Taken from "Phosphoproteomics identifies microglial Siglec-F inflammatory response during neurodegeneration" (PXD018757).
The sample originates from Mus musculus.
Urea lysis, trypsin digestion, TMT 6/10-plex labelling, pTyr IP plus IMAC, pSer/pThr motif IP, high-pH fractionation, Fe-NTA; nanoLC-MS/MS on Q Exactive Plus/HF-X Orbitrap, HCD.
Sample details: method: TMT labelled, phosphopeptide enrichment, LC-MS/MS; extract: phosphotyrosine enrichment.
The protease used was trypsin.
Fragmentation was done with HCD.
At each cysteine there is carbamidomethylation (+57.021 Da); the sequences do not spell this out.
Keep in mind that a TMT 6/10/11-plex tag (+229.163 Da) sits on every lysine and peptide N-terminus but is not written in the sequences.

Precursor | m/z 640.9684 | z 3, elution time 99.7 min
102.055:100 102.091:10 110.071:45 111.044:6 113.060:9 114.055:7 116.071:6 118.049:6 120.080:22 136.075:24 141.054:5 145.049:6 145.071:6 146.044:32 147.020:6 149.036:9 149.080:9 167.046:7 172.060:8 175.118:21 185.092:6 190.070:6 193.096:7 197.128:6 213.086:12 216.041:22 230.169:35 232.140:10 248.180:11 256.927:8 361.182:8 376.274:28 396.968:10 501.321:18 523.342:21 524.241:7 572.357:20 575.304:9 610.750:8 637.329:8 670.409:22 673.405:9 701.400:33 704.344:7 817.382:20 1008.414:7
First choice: IGTAEPDY[Phospho]GALYEGR
Match probability: 0.99
Modified residues: phosphorylation on Y8; Theoretical neutral mass: 1919.8869 Da; Precursor error: -1.8 ppm; Backbone bonds with an ion: 9 of 14; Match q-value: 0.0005; Protein: 1-phosphatidylinositol 4,5-bisphosphate phosphodiesterase gamma-1 (Plcg1, Q62077); Taxon: Mus musculus; Stretches of unproven order: I1-T3, P6-D7, Y8-A10
Assigned peaks:
102.055 100 E immonium
102.091 10 n/a
110.071 45 n/a
111.044 6 n/a
113.060 9 n/a
114.055 7 n/a
116.071 6 n/a
118.049 6 n/a
120.080 22 n/a
136.075 24 Y immonium
141.054 5 n/a
145.049 6 n/a
145.071 6 n/a
146.044 32 n/a
147.020 6 n/a
149.036 9 n/a
149.080 9 n/a
167.046 7 n/a
172.060 8 n/a
175.118 21 y1
185.092 6 n/a
190.070 6 n/a
193.096 7 n/a
197.128 6 n/a
213.086 12 n/a
216.041 22 Y(ph) immonium
230.169 35 tag ion
232.140 10 y2
248.180 11 n/a
256.927 8 n/a
361.182 8 y3
376.274 28 n/a
396.968 10 n/a
501.321 18 b3
523.342 21 n/a
524.241 7 y4
572.357 20 b4
575.304 9 n/a
610.750 8 y10++
637.329 8 y5
670.409 22 n/a
673.405 9 a5
701.400 33 b5
704.344 7 n/a
817.382 20 n/a
1008.414 7 y8